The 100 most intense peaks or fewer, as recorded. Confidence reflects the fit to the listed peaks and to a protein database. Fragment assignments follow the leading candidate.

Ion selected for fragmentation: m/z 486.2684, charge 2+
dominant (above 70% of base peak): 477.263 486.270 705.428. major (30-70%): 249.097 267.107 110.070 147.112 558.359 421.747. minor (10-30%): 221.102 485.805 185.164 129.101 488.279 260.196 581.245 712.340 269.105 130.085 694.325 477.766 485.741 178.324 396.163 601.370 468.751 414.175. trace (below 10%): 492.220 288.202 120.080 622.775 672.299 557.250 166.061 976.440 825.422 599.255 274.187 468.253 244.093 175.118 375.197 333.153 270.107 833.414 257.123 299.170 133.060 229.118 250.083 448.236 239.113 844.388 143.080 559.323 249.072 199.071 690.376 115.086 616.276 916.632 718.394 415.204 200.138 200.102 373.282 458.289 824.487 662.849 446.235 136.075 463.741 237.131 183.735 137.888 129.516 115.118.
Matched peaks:
147.112 → y(1)
260.196 → y(2)
373.282 → y(3)
558.359 → y(5)
705.428 → y(6)
421.747 → y(7)^2+
267.107 → b(2)
414.175 → b(3)
599.255 → b(5)
712.340 → b(6)
825.422 → b(7)
129.101 → y(1)-H2O
130.085 → y(1)-NH3
249.097 → b(2)-H2O
396.163 → b(3)-H2O
581.245 → b(5)-H2O
694.325 → b(6)-H2O
239.113 → a(2)
477.263 → precursor-H2O^2+
486.270 → precursor^2+
299.170 → internal GQL
333.153 → internal FGQ
446.235 → internal FGQL
110.070 → imm H
120.080 → imm F
477.766 → precursor-H2O^2+ 13C
Rank 1: EHFGQLLK (confidence 99%)
Share of listed intensity explained: 64%; Bonds covered: 6 of 7; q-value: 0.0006; Observed mass: 970.522 Da

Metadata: The study covers Yarrowia lipolytica and Rhodotorula toruloides. Sample conditions: strain: IFO0880; material: cells; method: label-free data-dependent acquisition, Orbitrap Fusion Lumos. Proteolytic enzyme: trypsin. The fragments were produced by HCD.